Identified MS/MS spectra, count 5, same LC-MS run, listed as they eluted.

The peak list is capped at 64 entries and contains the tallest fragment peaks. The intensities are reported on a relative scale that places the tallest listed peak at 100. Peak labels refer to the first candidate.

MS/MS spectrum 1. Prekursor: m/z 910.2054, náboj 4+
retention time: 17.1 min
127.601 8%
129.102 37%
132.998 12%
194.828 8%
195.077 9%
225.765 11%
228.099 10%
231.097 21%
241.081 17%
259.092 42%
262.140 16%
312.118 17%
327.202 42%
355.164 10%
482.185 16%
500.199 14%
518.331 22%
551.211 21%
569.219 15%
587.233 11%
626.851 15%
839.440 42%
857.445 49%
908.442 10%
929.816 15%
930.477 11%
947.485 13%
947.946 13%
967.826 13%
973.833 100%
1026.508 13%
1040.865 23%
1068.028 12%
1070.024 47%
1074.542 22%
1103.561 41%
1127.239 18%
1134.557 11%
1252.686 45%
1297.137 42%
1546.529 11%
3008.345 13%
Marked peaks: 262.140 is y2+ +KD; 518.331 is y4+ +KK; 930.477 is y8+; 1252.686 is y11+ +PPK; 626.851 is y11++; 839.440 is y15++; 947.485 is y17++ +SE; 1026.508 is y19++ +SA; 1070.024 is y20++ +S; 1297.137 is y25++; 973.833 is y28+++ +PTK; 259.092 is b2+ +EE; 241.081 is b2-H2O+; 312.118 is b3-H2O+; 500.199 is b5-H2O+; 587.233 is b6-H2O+; 231.097 is a2+; 327.202 is int. PTK
Candidate sequences:
1. EEASTSLPTKPTQGASSASEPQEAPPKPAEDKKKD as its M+1 isotope (confidence 0.90)
Monoisotopic mass: 3635.7802 Da; Intensity explained: 56%; Neutral mass: 3636.792 Da (M+1 peak)

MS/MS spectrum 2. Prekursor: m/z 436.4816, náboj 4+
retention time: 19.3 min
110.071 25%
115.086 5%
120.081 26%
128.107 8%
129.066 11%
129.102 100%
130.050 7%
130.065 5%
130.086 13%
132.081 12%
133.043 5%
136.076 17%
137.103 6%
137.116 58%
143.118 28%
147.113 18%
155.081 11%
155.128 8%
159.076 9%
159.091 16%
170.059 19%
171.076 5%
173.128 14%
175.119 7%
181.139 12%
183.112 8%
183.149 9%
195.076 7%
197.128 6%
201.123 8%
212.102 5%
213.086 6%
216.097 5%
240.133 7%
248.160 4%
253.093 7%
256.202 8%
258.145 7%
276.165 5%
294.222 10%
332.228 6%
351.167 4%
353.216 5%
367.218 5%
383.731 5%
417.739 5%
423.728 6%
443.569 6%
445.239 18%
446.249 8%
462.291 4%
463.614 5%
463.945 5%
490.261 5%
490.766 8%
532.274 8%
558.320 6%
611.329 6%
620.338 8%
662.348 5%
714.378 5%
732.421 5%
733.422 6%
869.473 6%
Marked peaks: 147.113 is y1+ +K; 248.160 is y2+ +T; 732.421 is y6+; 869.473 is y7+ +H; 620.338 is y10++ +ELQ; 714.378 is y12++ +ST; 201.123 is b2+ +VT; 129.102 is y1-H2O+; 130.086 is y1-NH3+; 490.766 is y8-NH3++; 611.329 is y10-H2O++; 662.348 is y11-NH3++; 183.112 is b2-H2O+; 173.128 is a2+; 110.071 is imm H; 733.422 is y6+ isotope
Candidate sequences:
1. VTNSTELQHQLDKTK as its M+1 isotope (confidence 0.85)
2. VTN[+0.9840]STELQHQLDKTK (confidence 0.05)
A deamidated peptide is hard to tell from a heavier isotope of the unmodified one.
Monoisotopic mass: 1740.9006 Da; Intensity explained: 34%; Neutral mass: 1741.897 Da (M+1 peak)

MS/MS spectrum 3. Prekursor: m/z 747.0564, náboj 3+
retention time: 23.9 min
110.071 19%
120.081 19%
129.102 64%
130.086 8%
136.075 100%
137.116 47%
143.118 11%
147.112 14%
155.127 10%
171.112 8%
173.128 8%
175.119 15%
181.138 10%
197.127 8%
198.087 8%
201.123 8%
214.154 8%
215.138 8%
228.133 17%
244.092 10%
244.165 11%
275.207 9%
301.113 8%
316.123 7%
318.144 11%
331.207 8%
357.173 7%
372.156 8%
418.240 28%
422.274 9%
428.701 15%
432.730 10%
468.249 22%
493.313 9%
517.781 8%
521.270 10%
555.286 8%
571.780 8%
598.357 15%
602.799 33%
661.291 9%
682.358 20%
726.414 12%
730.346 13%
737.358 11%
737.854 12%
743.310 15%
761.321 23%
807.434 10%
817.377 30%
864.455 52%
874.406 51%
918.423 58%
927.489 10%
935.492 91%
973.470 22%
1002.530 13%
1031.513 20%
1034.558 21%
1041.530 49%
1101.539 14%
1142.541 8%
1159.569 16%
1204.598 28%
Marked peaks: 147.112 is y1+ +K; 275.207 is y2+ +K; 422.274 is y3+ +F; 493.313 is y4+ +A; 807.434 is y7+ +GQE; 864.455 is y8+ +G; 432.730 is y8++; 935.492 is y9+ +A; 468.249 is y9++; 1034.558 is y10+ +V; 517.781 is y10++; 598.357 is b5+; 726.414 is b6+ +Q; 927.489 is b9+ +SGG; 1041.530 is b10+ +N; 521.270 is b10++; 1204.598 is b11+ +Y; 602.799 is b11++; 129.102 is y1-H2O+; 130.086 is y1-NH3+; 973.470 is b19-H2O++; 143.118 is int. VA-CO; 171.112 is int. VA; 228.133 is int. VAG; 244.092 is int. DQ; 316.123 is int. SGGN; 357.173 is int. LDQ; 120.081 is imm F; 136.075 is imm Y
Candidate sequences:
1. KLDQIQSGGNYVAGGQEAFKK as its M+1 isotope (confidence 0.90)
Monoisotopic mass: 2237.1440 Da; Intensity explained: 55%; Neutral mass: 2238.147 Da (M+1 peak)

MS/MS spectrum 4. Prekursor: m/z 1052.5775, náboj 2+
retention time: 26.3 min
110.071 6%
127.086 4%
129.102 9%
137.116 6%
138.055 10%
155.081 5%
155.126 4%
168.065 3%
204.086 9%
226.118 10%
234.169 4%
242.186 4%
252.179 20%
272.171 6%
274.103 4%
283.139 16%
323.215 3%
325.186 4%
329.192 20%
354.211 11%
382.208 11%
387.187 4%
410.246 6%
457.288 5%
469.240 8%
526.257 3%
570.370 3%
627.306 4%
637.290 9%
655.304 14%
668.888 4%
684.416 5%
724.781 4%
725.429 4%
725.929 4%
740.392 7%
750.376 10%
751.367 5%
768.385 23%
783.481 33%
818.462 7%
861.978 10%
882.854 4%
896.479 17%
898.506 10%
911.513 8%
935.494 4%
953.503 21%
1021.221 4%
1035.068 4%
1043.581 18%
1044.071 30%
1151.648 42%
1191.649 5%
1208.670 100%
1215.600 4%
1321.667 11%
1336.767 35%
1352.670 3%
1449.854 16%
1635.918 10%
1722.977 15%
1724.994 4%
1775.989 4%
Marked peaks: 272.171 is y2+ +PR; 329.192 is y3+ +G; 457.288 is y4+ +K; 570.370 is y5+ +L; 684.416 is y6+ +N; 783.481 is y7+ +V; 898.506 is y8+ +D; 1151.648 is y11+ +PGV; 1208.670 is y12+ +G; 1336.767 is y13+ +K; 668.888 is y13++; 1449.854 is y14+ +L; 725.429 is y14++; 1635.918 is y16+ +GE; 818.462 is y16++; 861.978 is y17++ +S; 911.513 is y18++ +V; 155.081 is b2+ +GP; 283.139 is b3+ +Q; 382.208 is b4+ +V; 469.240 is b5+ +S; 526.257 is b6+ +G; 655.304 is b7+ +E; 768.385 is b8+ +L; 896.479 is b9+ +K; 953.503 is b10+ +G; 1321.667 is b14+; 1191.649 is y12-NH3+; 637.290 is b7-H2O+; 750.376 is b8-H2O+; 751.367 is b8-NH3+; 935.494 is b10-H2O+; 127.086 is a2+; 354.211 is a4+; 627.306 is a7+; 740.392 is a8+; 1043.581 is p-H2O++; 1044.071 is p-NH3++; 226.118 is int. PQ; 242.186 is int. LK; 274.103 is int. SGE; 325.186 is int. PQV; 387.187 is int. SGEL; 725.929 is y14++ isotope
Candidate sequences:
1. GPQVSGELKGPGVDVNLKGPR (confidence 0.99)
Monoisotopic mass: 2103.1437 Da; Intensity explained: 82%; Neutral mass: 2103.140 Da

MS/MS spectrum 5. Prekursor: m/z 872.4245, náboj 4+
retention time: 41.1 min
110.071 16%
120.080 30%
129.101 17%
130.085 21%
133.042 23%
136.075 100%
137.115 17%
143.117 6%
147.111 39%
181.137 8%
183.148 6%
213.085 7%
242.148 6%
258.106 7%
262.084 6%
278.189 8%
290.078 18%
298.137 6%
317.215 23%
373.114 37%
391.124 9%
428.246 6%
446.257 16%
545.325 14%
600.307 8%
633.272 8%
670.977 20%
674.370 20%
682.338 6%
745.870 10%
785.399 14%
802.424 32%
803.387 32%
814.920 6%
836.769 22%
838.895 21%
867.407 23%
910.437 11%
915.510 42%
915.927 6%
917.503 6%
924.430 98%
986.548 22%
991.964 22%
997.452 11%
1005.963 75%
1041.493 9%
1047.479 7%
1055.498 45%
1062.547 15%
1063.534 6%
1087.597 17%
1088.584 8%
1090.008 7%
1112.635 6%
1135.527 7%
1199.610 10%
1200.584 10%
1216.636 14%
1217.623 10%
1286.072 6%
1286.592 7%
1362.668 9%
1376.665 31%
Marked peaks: 147.111 is y1+ +K; 317.215 is y3+ +GL; 446.257 is y4+ +E; 545.325 is y5+ +V; 674.370 is y6+ +E; 802.424 is y7+ +Q; 915.510 is y8+ +L; 986.548 is y9+ +A; 1087.597 is y10+ +T; 1216.636 is y11+ +E; 1376.665 is y12+ +C[+57.0215]; 1062.547 is b10+; 1199.610 is b11+ +H; 600.307 is b11++; 1362.668 is b12+ +Y; 745.870 is b13++ +Q; 803.387 is b14++ +D; 838.895 is b15++ +A; 867.407 is b16++ +G; 924.430 is b17++ +N; 1005.963 is b18++ +Y; 670.977 is b18+++; 1055.498 is b19++ +V; 1286.072 is b23++; 129.101 is y1-H2O+; 130.085 is y1-NH3+; 428.246 is y4-H2O+; 785.399 is y7-NH3+; 915.927 is b17-NH3++; 997.452 is b18-NH3++; 242.148 is int. LQ; 258.106 is int. QE; 262.084 is int. C[+57.0215]E-CO; 290.078 is int. C[+57.0215]E; 373.114 is int. C[+57.0215]ET-H2O; 391.124 is int. C[+57.0215]ET; 110.071 is imm H; 120.080 is imm F; 133.042 is imm C(cam); 136.075 is imm Y
Candidate sequences:
1. LRSSPSFSSLHYQDAGNYVC[+57.0215]ETALQEVEGLK as its M+1 isotope (confidence 0.90)
Monoisotopic mass: 3484.6569 Da; Intensity explained: 82%; Neutral mass: 3485.669 Da (M+1 peak)

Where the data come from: Source species: Homo sapiens. Primary human proximal tubular epithelial cells treated with hormones; lysates mixed with heavy SILAC spike-in standard, digested, fractionated (about 9 fractions per sample), analysed by LC-MS/MS on a Q Exactive. Sample details: material: primary proximal tubular epithelial cells; method: SILAC spike-in (heavy reference), Q Exactive. Fragmentation was done with HCD.